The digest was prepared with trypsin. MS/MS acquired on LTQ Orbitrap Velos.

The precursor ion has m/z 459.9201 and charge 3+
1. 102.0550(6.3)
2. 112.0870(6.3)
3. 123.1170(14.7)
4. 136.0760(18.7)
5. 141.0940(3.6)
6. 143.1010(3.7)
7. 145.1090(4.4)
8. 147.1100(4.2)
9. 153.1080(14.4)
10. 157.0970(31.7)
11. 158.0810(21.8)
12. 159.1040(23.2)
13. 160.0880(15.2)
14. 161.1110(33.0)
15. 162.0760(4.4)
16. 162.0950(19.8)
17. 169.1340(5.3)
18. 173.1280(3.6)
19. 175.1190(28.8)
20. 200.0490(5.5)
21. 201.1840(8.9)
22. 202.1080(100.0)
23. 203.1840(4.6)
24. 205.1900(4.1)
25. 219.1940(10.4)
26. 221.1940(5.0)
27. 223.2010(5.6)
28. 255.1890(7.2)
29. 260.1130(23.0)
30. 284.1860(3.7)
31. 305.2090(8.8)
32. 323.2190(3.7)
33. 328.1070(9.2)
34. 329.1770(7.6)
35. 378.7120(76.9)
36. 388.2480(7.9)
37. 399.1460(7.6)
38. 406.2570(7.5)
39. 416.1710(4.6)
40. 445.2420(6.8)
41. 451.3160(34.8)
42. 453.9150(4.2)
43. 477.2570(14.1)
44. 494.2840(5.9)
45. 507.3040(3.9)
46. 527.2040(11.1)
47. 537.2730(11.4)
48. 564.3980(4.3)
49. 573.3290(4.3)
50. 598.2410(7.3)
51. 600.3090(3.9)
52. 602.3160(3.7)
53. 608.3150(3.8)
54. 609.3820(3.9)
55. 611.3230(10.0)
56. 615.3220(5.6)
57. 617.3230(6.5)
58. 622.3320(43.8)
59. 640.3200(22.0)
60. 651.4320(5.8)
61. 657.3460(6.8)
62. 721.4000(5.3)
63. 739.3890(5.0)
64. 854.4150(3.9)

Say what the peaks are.
175.1190 = y1, 494.2840 = y3, 657.3460 = y4, 329.1770 = y4²⁺, 378.7120 = y5²⁺, 406.2570 = b1, 507.3040 = b2, 622.3320 = b3, 721.4000 = b4, 602.3160 = b7²⁺, 477.2570 = y3-NH3, 640.3200 = y4-NH3, 739.3890 = y5-NH3, 854.4150 = y6-NH3, 453.9150 = precursor-H2O³⁺, 112.0870 = immonium R-NH3, 136.0760 = immonium Y, 305.2090 = whole tag

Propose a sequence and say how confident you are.
- (+304.21)-TTDVYYRR (confidence 0.99)

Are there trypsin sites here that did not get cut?
1 in total, after R7.